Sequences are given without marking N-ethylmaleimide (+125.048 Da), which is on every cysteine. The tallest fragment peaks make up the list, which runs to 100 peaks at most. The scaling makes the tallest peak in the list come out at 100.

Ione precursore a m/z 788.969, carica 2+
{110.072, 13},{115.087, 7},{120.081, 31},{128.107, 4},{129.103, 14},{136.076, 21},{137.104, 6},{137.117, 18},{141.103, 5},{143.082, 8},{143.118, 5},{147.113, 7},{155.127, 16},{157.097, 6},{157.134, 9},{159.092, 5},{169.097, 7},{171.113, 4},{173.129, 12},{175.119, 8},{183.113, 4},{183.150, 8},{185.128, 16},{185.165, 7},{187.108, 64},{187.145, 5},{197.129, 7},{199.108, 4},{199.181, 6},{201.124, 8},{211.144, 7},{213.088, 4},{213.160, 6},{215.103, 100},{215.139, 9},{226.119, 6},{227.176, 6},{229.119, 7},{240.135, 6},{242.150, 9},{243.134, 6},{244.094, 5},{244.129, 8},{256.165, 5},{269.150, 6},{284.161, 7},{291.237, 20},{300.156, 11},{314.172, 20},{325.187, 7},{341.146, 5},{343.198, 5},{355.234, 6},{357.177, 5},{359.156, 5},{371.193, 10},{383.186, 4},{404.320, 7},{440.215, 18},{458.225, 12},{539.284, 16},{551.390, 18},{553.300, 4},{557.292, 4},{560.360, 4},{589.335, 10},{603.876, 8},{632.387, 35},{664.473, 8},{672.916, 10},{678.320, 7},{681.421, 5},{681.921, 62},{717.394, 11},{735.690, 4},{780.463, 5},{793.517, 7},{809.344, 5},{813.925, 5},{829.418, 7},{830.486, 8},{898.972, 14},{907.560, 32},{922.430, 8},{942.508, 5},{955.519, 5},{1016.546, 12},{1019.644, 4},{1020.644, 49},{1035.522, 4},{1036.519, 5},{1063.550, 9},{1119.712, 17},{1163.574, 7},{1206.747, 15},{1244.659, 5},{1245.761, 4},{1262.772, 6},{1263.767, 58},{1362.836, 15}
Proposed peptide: DVVGSVINEIFIK(+8.01)K(+8.01)
Conf.: confident
Modifications: a heavy SILAC label on K13 and a heavy SILAC label on K14
Bond coverage: 12 of 13
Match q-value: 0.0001
Source protein: Calpain-A (CalpA, Q11002)
Location: 29-42
Observed mass: 1575.923 Da
Order not shown by the fragments: D1-V2
Marked peaks:
m/z 120.08: immonium F
m/z 129.10: internal VG-CO
m/z 137.12: y1-H2O
m/z 155.13: y1
m/z 157.10: internal VG
m/z 185.17: internal VI-CO
m/z 187.11: a2
m/z 213.16: internal VI
m/z 215.10: b2
m/z 215.14: internal EI-CO
m/z 226.12: internal VGS-H2O
m/z 243.13: internal EI
m/z 244.09: internal NE
m/z 244.13: internal VGS
m/z 256.17: internal VVG
m/z 291.24: y2
m/z 314.17: b3
m/z 343.20: a4
m/z 357.18: internal INE
m/z 371.19: b4
m/z 404.32: y3
m/z 440.22: b5-H2O
m/z 458.23: b5
m/z 539.28: b6-H2O
m/z 551.39: y4
m/z 557.29: b6
m/z 560.36: y9(2+)
m/z 603.88: y10(2+)
m/z 632.39: y11(2+)
m/z 664.47: y5
m/z 672.92: y12-H2O(2+)
m/z 681.92: y12(2+)
m/z 780.46: parent-NH3(2+)
m/z 793.52: y6
m/z 907.56: y7
m/z 1020.64: y8
m/z 1119.71: y9
m/z 1206.75: y10
m/z 1245.76: y11-H2O
m/z 1263.77: y11
m/z 1362.84: y12

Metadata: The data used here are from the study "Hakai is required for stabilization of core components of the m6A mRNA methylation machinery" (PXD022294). Sample source (organism): Drosophila melanogaster. Experimental condition: strain: S2R+; material: cells; silac mix: Hakai knockdown (heavy) vs lacZ control knockdown (light), forward. The enzyme used for digestion was trypsin. The fragmentation method was HCD, and the measurements were made on Q Exactive Plus.